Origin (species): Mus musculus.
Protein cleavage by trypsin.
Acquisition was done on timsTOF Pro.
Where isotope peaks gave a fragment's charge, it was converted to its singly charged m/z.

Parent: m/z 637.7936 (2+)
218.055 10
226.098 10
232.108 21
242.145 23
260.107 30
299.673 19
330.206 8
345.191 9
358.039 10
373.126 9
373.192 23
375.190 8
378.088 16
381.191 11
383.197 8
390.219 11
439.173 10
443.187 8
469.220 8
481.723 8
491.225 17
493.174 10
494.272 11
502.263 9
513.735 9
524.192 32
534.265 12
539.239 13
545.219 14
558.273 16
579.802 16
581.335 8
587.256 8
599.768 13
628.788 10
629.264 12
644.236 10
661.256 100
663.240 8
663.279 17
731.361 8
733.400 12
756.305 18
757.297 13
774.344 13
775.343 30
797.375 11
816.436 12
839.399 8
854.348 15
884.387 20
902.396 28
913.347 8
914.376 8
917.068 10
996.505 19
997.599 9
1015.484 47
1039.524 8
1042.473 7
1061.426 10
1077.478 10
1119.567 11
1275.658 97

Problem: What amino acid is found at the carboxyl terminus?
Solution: Lysine [K].

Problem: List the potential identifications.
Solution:
#1 C(+57.02)VLQIHC(+57.02)GC(+57.02)K | almost certain, 99%

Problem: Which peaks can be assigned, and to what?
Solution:
ion	m/z
a2	232.108
b2	260.107
a3	345.191
b3	373.192
y7-NH3^2	443.187
y4	524.192
int QIHC(+57.02)	539.239
precursor-H2O^2	628.788
y5-NH3	644.236
y5	661.256
y6	774.344
y7	902.396
y8	1015.484

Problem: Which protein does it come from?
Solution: Zonadhesin (Zan, O88799), residues 4201 to 4210; the same sequence is also encoded elsewhere (other genes: 1).

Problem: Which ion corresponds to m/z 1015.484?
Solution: m/z: 1015.484 | Ion: y8 | Description: the last 8 residues (LQIHCGCK), charge 1+